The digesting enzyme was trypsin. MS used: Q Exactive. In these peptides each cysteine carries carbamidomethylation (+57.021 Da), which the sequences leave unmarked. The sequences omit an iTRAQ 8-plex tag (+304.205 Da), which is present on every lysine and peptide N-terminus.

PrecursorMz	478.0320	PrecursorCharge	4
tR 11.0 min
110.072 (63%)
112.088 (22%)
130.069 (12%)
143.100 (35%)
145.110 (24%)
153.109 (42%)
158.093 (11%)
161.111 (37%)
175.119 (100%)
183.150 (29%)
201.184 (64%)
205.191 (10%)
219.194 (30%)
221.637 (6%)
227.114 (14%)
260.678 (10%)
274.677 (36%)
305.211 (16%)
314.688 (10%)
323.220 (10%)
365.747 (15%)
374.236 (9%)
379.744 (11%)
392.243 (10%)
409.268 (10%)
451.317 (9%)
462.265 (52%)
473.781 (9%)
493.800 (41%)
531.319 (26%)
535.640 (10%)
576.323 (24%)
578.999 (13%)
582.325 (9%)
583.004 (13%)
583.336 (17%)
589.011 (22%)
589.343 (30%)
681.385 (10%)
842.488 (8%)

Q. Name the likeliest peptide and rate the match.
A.
  SRPILDSNKDR: confident

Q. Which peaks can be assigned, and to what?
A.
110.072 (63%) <?>
112.088 (22%) <immonium R-NH3>
130.069 (12%) <?>
143.100 (35%) <?>
145.110 (24%) <?>
153.109 (42%) <?>
158.093 (11%) <y1-NH3>
161.111 (37%) <?>
175.119 (100%) <y1>
183.150 (29%) <?>
201.184 (64%) <?>
205.191 (10%) <?>
219.194 (30%) <?>
221.637 (6%) <?>
227.114 (14%) <?>
260.678 (10%) <?>
274.677 (36%) <b2(2+)>
305.211 (16%) <whole tag>
314.688 (10%) <b3-NH3(2+)>
323.220 (10%) <?>
365.747 (15%) <?>
374.236 (9%) <?>
379.744 (11%) <b4(2+)>
392.243 (10%) <b1>
409.268 (10%) <?>
451.317 (9%) <?>
462.265 (52%) <y5(2+)>
473.781 (9%) <precursor-NH3(4+)>
493.800 (41%) <b6(2+)>
531.319 (26%) <b2-NH3>
535.640 (10%) <?>
576.323 (24%) <y7(2+)>
578.999 (13%) <b10(3+)>
582.325 (9%) <?>
583.004 (13%) <?>
583.336 (17%) <?>
589.011 (22%) <?>
589.343 (30%) <?>
681.385 (10%) <y9(2+)>
842.488 (8%) <?>

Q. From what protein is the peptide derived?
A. GCHV-induced protein 1 (Gig1, D5KZW6), residues 103 to 113.

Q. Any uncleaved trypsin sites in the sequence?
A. Yes; the enzyme missed 1, after K9.

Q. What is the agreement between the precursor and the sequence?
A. Since the calculated m/z is 478.0323, the error works out to -0.7 ppm.